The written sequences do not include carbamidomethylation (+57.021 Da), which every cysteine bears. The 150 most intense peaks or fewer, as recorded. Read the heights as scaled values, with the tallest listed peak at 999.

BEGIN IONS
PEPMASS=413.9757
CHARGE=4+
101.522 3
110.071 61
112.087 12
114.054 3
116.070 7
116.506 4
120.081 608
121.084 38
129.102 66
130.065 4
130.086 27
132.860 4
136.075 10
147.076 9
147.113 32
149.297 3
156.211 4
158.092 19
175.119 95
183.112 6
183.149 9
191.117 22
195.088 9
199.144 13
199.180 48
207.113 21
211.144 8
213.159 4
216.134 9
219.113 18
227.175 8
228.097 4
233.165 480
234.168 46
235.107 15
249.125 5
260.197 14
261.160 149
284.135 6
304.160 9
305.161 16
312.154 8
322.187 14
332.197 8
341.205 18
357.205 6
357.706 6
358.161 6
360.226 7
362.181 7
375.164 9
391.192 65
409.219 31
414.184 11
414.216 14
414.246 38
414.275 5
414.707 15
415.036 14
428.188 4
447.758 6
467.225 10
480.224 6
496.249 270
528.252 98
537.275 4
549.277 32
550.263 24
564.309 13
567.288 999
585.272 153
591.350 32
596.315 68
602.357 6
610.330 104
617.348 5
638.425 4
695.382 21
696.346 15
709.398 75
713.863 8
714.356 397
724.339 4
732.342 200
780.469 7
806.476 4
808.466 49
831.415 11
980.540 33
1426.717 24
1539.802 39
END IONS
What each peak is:
imm. H 110.071
imm. R-NH3 112.087
imm. F 120.081
imm. F+i 121.084
y1-NH3 158.092
y1 175.119
a2 199.180
b2 227.175
y5-H2O(2+) 284.135
y2 304.160
int(PDV) 312.154
y6-NH3(2+) 358.161
y3 391.192
y4 528.252
y5 585.272
y12(2+) 713.863
y6 732.342
y7 831.415
y12 1426.717
y13 1539.802
Call: ILQRPDVVFGHSER
Confidence: almost certain, 99%
Also possible: n/a
Mods: none | Calculated mass: 1651.8794 Da | Share of listed intensity explained: 31% | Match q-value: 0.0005 | Precursor neutral mass: 1651.874 Da

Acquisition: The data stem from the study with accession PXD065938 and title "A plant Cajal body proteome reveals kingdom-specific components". Sample species: Nicotiana benthamiana. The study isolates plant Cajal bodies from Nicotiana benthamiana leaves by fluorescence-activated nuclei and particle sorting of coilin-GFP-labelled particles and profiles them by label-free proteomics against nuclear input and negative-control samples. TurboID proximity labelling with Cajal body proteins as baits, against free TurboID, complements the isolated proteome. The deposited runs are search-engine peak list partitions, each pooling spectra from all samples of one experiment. Experimental condition: material: leaf nuclear fractions and isolated Cajal bodies; extract: fluorescence-activated sorted nuclei and particles, crosslink reversed; method: label-free, Orbitrap Exploris 480, top20 HCD; pooled peak list. Protease: trypsin. These are deconvoluted peaks, so an ion of higher charge, the precursor included, can appear at its 1+ m/z.